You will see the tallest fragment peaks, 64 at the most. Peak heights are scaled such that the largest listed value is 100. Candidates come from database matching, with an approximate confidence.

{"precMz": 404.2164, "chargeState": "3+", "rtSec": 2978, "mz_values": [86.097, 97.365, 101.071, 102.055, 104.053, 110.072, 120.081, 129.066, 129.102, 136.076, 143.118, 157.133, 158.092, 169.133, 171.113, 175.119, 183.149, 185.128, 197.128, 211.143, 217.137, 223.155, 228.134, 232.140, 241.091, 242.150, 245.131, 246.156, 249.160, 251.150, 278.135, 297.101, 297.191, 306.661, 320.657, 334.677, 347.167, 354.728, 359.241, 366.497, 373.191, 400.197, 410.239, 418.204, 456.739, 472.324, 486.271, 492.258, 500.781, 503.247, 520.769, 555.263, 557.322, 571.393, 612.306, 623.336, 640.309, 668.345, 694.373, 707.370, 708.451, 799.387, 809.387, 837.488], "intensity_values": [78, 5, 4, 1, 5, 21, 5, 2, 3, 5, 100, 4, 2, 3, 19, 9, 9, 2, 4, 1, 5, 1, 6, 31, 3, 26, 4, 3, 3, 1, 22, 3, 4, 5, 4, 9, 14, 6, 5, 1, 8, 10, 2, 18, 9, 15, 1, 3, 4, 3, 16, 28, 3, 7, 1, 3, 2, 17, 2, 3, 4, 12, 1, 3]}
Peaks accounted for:
m/z 175.119: y1+
m/z 232.140: y2+
m/z 347.167: y3+
m/z 418.204: y4+
m/z 555.263: y5+
m/z 278.135: y5++
m/z 668.345: y6+
m/z 334.677: y6++
m/z 799.387: y7+
m/z 400.197: y7++
m/z 456.739: y8++
m/z 492.258: y9++
m/z 520.769: y10++
m/z 171.113: b2+
m/z 228.134: b3+
m/z 158.092: y1-NH3+
m/z 143.118: a2+
m/z 101.071: GA-CO internal
m/z 129.066: GA internal
m/z 157.133: AL-CO internal
m/z 185.128: AL internal
m/z 217.137: LM-CO internal
m/z 223.155: IH-CO internal
m/z 242.150: LGA internal
m/z 245.131: LM internal
m/z 251.150: IH internal
m/z 373.191: GALM internal
m/z 86.097: L/I immonium
m/z 104.053: M immonium
m/z 110.072: H immonium
Best hit: GLGALMIHAN[+0.9840]GR (confidence 99%)
Elemental formula: C51H87N17O15S; Precursor mass error: -1.2 ppm; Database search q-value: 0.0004; Organism: Paracoccus denitrificans; Precursor neutral mass: 1209.627 Da

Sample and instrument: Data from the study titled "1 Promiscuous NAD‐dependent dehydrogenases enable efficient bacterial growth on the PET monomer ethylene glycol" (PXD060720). In terms of species, the sample is from Paracoccus denitrificans SD1. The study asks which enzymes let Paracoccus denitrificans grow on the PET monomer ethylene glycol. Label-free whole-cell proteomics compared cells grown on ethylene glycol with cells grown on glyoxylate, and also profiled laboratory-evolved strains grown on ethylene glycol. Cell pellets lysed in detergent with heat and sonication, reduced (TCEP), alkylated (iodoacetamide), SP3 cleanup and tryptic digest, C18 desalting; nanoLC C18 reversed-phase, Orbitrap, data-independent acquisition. Sample details: material: cells. Protease used: trypsin. Spectra were acquired by HCD fragmentation; the instrument was Orbitrap Exploris 480.